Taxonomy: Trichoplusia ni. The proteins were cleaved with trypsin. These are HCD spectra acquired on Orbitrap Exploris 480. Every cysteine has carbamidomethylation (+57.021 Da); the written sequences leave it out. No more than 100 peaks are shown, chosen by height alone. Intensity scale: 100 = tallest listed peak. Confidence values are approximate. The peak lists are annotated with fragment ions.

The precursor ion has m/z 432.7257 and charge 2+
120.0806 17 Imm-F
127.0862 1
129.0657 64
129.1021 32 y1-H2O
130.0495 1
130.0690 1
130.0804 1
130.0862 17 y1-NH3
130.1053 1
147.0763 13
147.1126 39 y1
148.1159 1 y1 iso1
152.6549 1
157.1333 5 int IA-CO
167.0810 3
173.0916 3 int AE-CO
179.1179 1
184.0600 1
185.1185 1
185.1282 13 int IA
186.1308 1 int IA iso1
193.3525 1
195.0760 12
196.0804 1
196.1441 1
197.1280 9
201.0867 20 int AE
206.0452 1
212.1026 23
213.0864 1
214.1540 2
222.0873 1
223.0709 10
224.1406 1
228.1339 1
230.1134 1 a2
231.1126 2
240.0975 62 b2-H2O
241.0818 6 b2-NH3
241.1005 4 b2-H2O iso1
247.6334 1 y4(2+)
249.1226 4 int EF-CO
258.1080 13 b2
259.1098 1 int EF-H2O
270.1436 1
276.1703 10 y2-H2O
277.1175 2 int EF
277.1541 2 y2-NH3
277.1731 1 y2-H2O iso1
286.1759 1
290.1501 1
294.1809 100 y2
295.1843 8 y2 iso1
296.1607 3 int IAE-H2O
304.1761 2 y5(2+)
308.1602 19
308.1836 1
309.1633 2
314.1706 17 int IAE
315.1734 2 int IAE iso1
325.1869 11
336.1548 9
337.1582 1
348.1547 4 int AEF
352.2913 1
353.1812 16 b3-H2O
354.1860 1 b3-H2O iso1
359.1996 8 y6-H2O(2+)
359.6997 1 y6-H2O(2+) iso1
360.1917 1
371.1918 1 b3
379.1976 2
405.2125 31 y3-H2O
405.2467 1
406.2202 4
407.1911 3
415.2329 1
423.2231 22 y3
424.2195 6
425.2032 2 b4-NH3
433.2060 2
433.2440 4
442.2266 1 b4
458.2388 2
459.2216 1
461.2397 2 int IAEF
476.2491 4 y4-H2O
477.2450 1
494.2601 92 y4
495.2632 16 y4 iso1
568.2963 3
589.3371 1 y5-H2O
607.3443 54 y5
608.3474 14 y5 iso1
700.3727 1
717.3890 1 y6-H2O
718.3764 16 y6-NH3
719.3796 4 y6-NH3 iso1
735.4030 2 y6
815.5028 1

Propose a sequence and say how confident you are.
EQIAEFK (near certain, 99%)